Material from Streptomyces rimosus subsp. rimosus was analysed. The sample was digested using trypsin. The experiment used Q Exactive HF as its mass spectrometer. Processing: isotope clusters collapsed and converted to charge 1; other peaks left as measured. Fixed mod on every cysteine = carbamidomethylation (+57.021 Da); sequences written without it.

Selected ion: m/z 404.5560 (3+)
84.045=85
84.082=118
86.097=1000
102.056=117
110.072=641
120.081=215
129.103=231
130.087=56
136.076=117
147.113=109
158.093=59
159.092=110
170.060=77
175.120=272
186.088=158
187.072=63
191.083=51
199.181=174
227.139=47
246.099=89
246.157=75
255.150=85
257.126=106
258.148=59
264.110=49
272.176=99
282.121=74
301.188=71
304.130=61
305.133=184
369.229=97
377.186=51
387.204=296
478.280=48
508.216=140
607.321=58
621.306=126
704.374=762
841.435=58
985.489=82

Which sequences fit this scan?
LLGSHPEVFGR
Estimated confidence: 99%

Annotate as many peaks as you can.
175.12 is y1+, 478.28 is y4+, 607.32 is y5+, 704.37 is y6+, 841.44 is y7+, 985.49 is y9+, 158.09 is y1-NH3+, 199.18 is a2+, 258.15 is internal LGS, 264.11 is internal GSH-H2O, 282.12 is internal GSH, 84.05 is imm(E-H2O), 86.10 is imm(L/I), 102.06 is imm(E), 110.07 is imm(H), 120.08 is imm(F)

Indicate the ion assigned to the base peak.
m/z 86.097 is due to imm(L/I), that is, the immonium ion of leucine or isoleucine.

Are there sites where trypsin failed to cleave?
No.